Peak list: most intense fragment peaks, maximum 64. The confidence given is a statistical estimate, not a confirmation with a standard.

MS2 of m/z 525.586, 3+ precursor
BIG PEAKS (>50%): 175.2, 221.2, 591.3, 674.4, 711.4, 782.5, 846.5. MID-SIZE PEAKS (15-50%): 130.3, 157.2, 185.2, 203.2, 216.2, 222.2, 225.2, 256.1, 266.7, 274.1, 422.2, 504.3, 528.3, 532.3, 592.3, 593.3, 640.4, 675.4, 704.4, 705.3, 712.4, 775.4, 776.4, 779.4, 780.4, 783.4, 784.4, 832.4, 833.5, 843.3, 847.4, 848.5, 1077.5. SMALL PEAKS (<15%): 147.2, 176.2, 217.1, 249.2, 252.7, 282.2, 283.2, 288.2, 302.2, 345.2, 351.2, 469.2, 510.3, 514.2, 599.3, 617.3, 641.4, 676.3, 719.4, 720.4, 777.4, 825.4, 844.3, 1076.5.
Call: SHGIHAEPM[Oxidation]TFGFK
Confidence: 0.99
Modified residues: oxidation on M9
Elemental formula: C71H103N19O20S
Theoretical neutral mass: 1573.7347 Da
Share of listed intensity explained: 14%
Bond coverage: 9 of 13
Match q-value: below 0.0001
Precursor neutral mass: 1573.736 Da
Order taken from the database: S1-H2, I4-H5, P8-M9, G12-F13
Fragment assignments: 147.2: y1; 225.2: b2; 266.7: b5++; 282.2: b3; 302.2: b6++; 351.2: y3; 422.2: y7++; 504.3: a5; 514.2: b5-H2O; 532.3: b5; 599.3: y5; 843.3: y7; 844.3: y7 M+1; 1077.5: b10

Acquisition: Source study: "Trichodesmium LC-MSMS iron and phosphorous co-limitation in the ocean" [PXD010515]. The sample is from Trichodesmium erythraeum IMS101. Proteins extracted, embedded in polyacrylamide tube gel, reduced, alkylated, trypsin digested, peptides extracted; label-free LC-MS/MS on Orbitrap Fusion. Sample details: strain: IMS101. Enzyme used for proteolysis: trypsin. The spectra were recorded on Orbitrap Fusion. Expect fragment mass errors of up to 0.5 m/z.